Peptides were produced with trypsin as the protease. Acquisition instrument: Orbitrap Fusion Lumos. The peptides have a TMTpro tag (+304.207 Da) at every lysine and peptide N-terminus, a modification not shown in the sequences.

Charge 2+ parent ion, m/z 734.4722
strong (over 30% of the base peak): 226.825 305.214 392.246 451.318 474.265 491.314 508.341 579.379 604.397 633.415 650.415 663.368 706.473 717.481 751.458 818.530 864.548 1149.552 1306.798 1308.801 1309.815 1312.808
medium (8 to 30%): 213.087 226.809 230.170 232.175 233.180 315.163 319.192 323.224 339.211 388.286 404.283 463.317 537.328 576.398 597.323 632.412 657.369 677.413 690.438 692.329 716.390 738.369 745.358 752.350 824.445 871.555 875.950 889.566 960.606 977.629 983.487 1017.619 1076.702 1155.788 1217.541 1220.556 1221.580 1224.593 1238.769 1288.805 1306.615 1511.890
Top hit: SVLLTAAGK [99%]
Molecular formula: C54[13C]14H120N12[15N]4O18
Mass error: -1.3 ppm
Observed mass: 1466.930 Da
What each peak is: intact tag = 305.214; b1 = 392.246; y1 = 451.318; a2 = 463.317; b2 = 491.314; y2 = 508.341; a3 = 576.398; y3 = 579.379; b3 = 604.397; y4 = 650.415; b4 = 717.481; y5 = 751.458; b5 = 818.530; y6 = 864.548; b6-H2O = 871.555; b6 = 889.566; b7 = 960.606; y7 = 977.629; b8 = 1017.619; y8 = 1076.702